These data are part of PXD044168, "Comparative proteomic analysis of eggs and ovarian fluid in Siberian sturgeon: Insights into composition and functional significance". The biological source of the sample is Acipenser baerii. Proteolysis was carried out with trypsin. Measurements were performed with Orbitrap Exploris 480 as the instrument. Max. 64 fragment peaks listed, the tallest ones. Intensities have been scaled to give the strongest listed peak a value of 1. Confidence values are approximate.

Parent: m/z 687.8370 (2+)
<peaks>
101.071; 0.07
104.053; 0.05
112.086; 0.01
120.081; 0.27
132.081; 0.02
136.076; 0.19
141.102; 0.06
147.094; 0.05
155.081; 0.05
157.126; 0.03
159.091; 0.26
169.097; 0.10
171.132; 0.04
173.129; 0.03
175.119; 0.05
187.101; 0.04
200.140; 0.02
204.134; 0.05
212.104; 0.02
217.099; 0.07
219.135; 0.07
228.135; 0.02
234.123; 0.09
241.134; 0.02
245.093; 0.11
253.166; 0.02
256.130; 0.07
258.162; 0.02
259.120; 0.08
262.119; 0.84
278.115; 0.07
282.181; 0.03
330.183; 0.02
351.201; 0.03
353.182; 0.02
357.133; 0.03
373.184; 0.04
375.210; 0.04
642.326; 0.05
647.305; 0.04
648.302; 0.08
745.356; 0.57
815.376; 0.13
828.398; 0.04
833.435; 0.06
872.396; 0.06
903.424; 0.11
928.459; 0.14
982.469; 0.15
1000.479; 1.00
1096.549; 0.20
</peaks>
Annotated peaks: 204.13 is y2, 648.30 is y6, 745.36 is y7, 373.18 is y7++, 903.42 is y9, 1000.48 is y10, 262.12 is b2, 828.40 is y8-H2O, 982.47 is y10-H2O, 245.09 is b2-NH3, 234.12 is a2, 155.08 is internal PG, 200.14 is internal NI-CO, 228.14 is internal NI, 256.13 is internal PGT, 353.18 is internal PGTP, 104.05 is imm. M, 120.08 is imm. F
Best match: FNIPGTPPESMGK
Match confidence: confident, 98%
Elemental formula: C61H95N15O19S
Calculated monoisotopic mass: 1373.6649 Da
Cleavages seen: 6 of 12
Neutral mass: 1373.659 Da